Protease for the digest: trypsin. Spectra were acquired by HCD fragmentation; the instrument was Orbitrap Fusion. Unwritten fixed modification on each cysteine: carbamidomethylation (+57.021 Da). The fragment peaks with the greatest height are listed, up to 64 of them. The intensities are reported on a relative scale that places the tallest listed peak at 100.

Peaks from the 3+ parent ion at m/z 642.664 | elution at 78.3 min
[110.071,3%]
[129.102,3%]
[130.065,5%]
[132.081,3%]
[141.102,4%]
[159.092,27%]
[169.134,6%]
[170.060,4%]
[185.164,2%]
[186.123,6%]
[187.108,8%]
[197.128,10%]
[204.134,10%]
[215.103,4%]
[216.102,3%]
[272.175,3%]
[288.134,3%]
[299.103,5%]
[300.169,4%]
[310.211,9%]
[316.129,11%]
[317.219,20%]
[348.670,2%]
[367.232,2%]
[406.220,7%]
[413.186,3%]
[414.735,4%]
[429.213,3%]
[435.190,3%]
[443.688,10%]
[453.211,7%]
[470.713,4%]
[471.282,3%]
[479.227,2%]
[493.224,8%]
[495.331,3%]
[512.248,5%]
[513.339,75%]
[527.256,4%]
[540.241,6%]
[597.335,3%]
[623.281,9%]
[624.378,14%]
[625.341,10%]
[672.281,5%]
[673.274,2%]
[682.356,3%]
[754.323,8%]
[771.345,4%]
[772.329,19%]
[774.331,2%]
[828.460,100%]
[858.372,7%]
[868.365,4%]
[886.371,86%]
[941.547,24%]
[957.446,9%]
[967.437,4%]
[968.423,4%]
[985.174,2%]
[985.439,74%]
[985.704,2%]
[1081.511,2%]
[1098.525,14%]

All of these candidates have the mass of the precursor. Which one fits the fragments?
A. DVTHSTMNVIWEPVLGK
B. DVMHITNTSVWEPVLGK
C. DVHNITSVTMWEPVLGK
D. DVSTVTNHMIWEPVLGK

Option A, DVTHSTMNVIWEPVLGK.

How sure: very high
Fragment annotation: 204.134 = y2; 317.219 = y3; 513.339 = y5; 828.460 = y7; 414.735 = y7++; 941.547 = y8; 215.103 = b2; 453.211 = b4; 540.241 = b5; 772.329 = b7; 886.371 = b8; 443.688 = b8++; 985.439 = b9; 493.224 = b9++; 1098.525 = b10; 129.102 = y1-H2O; 186.123 = y2-H2O; 624.378 = y6-H2O; 406.220 = y7-NH3++; 623.281 = b6-H2O; 754.323 = b7-H2O; 868.365 = b8-H2O; 967.437 = b9-H2O; 968.423 = b9-NH3; 187.108 = a2; 512.248 = a5; 858.372 = a8; 957.446 = a9; 169.134 = internal PV-CO; 197.128 = internal PV; 272.175 = internal IW-CO; 288.134 = internal WE-CO; 300.169 = internal IW; 310.211 = internal PVL; 316.129 = internal WE; 367.232 = internal PVLG; 429.213 = internal IWE; 110.071 = immonium H; 159.092 = immonium W